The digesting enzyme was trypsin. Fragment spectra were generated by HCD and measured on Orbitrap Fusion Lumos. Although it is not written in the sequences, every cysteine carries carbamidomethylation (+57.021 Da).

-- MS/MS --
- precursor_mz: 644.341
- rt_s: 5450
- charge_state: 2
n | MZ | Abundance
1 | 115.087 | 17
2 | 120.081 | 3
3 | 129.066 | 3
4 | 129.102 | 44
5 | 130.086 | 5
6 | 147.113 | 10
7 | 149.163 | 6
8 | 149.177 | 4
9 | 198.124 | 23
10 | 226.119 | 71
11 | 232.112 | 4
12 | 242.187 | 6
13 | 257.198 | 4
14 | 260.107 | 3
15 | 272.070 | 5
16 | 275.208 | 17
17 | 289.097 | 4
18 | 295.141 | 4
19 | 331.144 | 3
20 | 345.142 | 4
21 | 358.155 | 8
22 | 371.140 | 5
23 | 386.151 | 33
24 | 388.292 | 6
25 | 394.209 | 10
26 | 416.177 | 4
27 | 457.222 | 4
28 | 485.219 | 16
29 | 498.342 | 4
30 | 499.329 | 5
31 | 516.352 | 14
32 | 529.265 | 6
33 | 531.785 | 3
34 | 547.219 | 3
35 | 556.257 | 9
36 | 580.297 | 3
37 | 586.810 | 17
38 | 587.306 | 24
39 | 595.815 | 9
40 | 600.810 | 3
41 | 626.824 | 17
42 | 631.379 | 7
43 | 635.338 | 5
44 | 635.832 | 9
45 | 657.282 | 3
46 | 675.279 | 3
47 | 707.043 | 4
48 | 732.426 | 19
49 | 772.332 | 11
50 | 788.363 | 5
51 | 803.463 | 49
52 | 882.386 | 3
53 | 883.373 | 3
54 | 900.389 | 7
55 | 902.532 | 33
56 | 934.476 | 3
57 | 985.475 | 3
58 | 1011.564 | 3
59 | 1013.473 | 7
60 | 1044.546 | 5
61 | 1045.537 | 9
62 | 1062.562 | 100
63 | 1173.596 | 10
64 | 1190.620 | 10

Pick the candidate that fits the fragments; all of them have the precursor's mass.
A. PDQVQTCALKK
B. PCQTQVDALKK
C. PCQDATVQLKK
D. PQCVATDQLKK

Choice D (PQCVATDQLKK).

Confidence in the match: 0.99
Peak annotations:
- 147.113: y1
- 275.208: y2
- 388.292: y3
- 516.352: y4
- 631.379: y5
- 732.426: y6
- 803.463: y7
- 902.532: y8
- 1062.562: y9
- 531.785: y9 2+
- 1190.620: y10
- 595.815: y10 2+
- 226.119: b2
- 386.151: b3
- 485.219: b4
- 556.257: b5
- 772.332: b7
- 900.389: b8
- 1013.473: b9
- 129.102: y1-H2O
- 130.086: y1-NH3
- 257.198: y2-H2O
- 498.342: y4-H2O
- 499.329: y4-NH3
- 1044.546: y9-H2O
- 1045.537: y9-NH3
- 1173.596: y10-NH3
- 586.810: y10-H2O 2+
- 587.306: y10-NH3 2+
- 882.386: b8-H2O
- 198.124: a2
- 358.155: a3
- 457.222: a4
- 985.475: a9
- 635.338: p-H2O 2+
- 635.832: p-NH3 2+
- 232.112: int CV-CO
- 242.187: int LK
- 260.107: int CV
- 289.097: int QC
- 331.144: int CVA
- 345.142: int TDQ
- 416.177: int ATDQ